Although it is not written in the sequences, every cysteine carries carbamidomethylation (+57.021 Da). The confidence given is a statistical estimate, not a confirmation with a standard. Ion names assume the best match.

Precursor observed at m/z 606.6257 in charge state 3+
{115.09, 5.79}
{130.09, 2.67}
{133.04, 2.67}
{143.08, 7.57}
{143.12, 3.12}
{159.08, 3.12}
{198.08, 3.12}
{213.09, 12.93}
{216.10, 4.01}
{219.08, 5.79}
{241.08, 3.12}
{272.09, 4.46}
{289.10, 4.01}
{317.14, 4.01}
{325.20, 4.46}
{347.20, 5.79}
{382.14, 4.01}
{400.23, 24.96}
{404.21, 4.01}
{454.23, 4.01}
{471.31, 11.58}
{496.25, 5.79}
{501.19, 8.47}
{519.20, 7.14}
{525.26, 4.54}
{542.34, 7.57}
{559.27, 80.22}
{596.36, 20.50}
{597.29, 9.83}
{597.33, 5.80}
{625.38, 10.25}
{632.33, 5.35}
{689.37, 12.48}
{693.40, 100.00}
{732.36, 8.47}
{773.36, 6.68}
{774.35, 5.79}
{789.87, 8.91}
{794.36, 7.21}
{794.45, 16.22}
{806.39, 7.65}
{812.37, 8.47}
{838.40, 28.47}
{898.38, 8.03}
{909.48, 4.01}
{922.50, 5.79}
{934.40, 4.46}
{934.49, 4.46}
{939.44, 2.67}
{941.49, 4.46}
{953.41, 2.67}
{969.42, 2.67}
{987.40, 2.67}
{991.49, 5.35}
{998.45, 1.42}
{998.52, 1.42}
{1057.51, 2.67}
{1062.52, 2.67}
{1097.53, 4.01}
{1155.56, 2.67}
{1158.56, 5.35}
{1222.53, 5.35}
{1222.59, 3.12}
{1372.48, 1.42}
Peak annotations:
| m/z | ion |
|---|---|
| 559.27 | y16+++ |
| 838.40 | y16++ |
| 689.37 | y6 |
| 471.31 | y4 |
| 625.38 | y6-CH4SO |
| 789.87 | y15++ |
| 732.36 | y14++ |
| 806.39 | y16-CH4SO++ |
| 143.08 | b2 |
| 542.34 | y5 |
| 115.09 | a2 |
| 496.25 | y10++ |
| 991.49 | y10 |
| 1158.56 | y12-CH4SO |
| 325.20 | internal PAR |
| 934.49 | y9 |
| 454.23 | internal PDLQ |
| 1222.59 | y12 |
| 130.09 | y1-NH3 |
| 133.04 | imm. C(cam) |
| 953.41 | b10-H2O |
| 1062.52 | y11 |
Candidate sequences:
* AAPDLQCAGSSAM[Oxidation]APARK (very strong)
PTMs: oxidation on M13
Chemical formula: C73H124N24O26S2
Calculated monoisotopic mass: 1816.8560 Da
Precursor error: -0.4 ppm
Measured neutral mass: 1816.855 Da
Residues whose order the peaks leave open: L5-Q6, S10-A12, P15-K18

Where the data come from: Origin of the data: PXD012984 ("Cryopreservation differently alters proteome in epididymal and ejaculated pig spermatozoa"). Source species: Sus scrofa domesticus. Recorded for this sample: material: spermatozoa. The proteins underwent trypsin digestion. Tandem mass spectra were obtained on TripleTOF 5600.